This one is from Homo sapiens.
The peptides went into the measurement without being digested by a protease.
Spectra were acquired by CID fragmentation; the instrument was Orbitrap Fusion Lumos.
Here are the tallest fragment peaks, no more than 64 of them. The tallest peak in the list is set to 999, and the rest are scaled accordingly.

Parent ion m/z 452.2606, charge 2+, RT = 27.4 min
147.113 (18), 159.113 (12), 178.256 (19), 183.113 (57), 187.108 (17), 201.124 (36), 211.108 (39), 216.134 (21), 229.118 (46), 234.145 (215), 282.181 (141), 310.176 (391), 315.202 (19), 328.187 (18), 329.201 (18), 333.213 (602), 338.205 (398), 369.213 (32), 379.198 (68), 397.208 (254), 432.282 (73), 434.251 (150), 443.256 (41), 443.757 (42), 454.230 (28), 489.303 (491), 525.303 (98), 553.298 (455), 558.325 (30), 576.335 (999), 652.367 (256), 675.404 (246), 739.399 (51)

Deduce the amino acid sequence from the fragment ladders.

The precursor at m/z 452.2606 with charge 2+ has a neutral mass of 902.507 Da.

Reading from the C-terminal end, the y series starts at water plus a proton (19.018):
y1 147.113: +128.095 = K
y2 234.145: +87.032 = S
y3 333.213: +99.068 = V
y4 432.282: +99.069 = V
y5 489.303: +57.021 = G
y6 576.335: +87.032 = S
y7 675.404: +99.069 = V
How far from the last y ion to MH+? 228.11 = possibly D + L/I, or E + V, or M + P (order not shown)

From a start of one proton (1.007), the b ions read from the N-terminal end:
b2 229.118: +228.111 = possibly D + L/I, or E + V, or M + P (order not shown)
b3 328.187: +99.069 = V

What the steps support is [228.111]VSGVVSK; they leave the rest open.

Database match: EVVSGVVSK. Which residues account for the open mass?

Gap 228.111 -> EV (228.111)
The peptide's calculated mass is 902.507 Da.

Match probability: 99%
Peak annotations: 576.34 y6; 333.21 y3; 489.30 y5; 553.30 b6-H2O; 338.21 y7++; 310.18 b3-H2O; 652.37 b7-H2O; 397.21 b4-H2O; 675.40 y7; 234.15 y2; 432.28 y4; 739.40 b8-H2O; 229.12 b2; 443.76 p-H2O++ iso1; 443.26 p-H2O++; 211.11 b2-H2O; 201.12 a2; 558.33 y6-H2O; 454.23 b5-H2O; 216.13 y2-H2O; 315.20 y3-H2O; 329.20 y7-H2O++; 147.11 y1; 328.19 b3; 187.11 int VS; 159.11 int VS-CO